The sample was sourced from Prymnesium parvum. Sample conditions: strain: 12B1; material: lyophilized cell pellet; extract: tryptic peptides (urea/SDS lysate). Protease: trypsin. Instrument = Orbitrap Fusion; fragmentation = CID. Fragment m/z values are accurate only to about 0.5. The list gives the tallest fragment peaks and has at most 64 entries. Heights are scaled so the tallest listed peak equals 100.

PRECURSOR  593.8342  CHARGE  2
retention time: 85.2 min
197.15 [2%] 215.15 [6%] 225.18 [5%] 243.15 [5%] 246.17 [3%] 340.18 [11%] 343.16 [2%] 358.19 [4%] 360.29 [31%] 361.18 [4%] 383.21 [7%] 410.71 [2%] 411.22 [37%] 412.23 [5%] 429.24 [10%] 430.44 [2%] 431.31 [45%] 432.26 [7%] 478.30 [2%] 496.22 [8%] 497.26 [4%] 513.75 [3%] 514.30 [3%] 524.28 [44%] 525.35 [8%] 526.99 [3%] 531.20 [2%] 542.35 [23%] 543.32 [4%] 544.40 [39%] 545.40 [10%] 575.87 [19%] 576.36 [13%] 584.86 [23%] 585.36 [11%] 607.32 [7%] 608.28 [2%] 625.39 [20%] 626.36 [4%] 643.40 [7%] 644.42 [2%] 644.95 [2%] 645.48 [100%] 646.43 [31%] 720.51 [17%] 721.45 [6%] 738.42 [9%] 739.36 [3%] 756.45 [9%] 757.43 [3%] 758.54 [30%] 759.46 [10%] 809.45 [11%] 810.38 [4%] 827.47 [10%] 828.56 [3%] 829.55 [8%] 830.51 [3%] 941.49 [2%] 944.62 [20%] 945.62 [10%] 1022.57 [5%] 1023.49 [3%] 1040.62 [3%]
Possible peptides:
* ELDALTLANVK, firm
PTMs: none
Monoisotopic mass: 1185.6605 Da
Precursor mass error: -5.6 ppm
Intensity explained: 85%
Source protein: Adenylosuccinate synthetase (AB1Y20_022630, A0AB34JHJ6)
Location: 141-151
Matched peaks:
246.17,y2
360.29,y3
431.31,y4
544.40,y5
645.48,y6
758.54,y7
829.55,y8
944.62,y9
243.15,b2
358.19,b3
429.24,b4
542.35,b5
643.40,b6
756.45,b7
827.47,b8
941.49,b9
343.16,y3-NH3
225.18,b2-H2O
340.18,b3-H2O
411.22,b4-H2O
524.28,b5-H2O
625.39,b6-H2O
738.42,b7-H2O
809.45,b8-H2O
1022.57,b10-H2O
215.15,a2
514.30,a5
584.86,parent-H2O^2+
361.18,y3 isotope
430.44,b4 isotope
432.26,y4 isotope
525.35,b5-H2O isotope
543.32,b5 isotope
545.40,y5 isotope
626.36,b6-H2O isotope
644.42,b6 isotope
646.43,y6 isotope
739.36,b7-H2O isotope
757.43,b7 isotope
759.46,y7 isotope
810.38,b8-H2O isotope
828.56,b8 isotope
830.51,y8 isotope
945.62,y9 isotope
1023.49,b10-H2O isotope